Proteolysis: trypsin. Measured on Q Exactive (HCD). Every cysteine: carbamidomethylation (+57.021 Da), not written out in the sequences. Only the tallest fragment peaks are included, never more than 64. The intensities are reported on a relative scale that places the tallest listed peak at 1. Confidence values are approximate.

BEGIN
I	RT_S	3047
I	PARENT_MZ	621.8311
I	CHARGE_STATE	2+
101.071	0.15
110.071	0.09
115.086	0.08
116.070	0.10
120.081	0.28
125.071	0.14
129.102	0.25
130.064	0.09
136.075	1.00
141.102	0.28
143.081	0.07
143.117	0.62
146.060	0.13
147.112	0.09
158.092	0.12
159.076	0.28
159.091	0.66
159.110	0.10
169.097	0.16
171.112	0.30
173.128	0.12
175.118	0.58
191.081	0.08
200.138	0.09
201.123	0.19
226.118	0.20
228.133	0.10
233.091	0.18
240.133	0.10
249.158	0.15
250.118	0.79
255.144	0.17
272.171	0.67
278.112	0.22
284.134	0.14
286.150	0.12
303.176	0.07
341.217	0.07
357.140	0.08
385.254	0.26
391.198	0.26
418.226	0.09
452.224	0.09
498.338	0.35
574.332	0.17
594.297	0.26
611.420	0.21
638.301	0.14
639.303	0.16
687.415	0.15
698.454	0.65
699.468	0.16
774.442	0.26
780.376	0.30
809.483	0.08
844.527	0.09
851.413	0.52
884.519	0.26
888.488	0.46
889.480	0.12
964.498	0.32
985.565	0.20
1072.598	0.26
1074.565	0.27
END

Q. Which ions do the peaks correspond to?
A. 175.118 (y1 +R), 303.176 (y2 +Q), 574.332 (y5 +SLA), 687.415 (y6 +L), 774.442 (y7 +S), 888.488 (y8 +N), 1074.565 (y9 +W), 169.097 (b2 +AP), 158.092 (y1-NH3), 286.150 (y2-NH3), 141.102 (a2), 101.071 (imm. Q), 159.091 (imm. W)

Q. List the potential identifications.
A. APWNSLSLAQR - confident, 99%

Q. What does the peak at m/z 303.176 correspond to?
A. m/z: 303.176 | Ion: y2 | Description: the last 2 residues (QR), charge 1+

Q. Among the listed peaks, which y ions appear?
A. y1, y2, y5, y6, y7, y8 and y9.

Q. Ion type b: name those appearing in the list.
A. b2.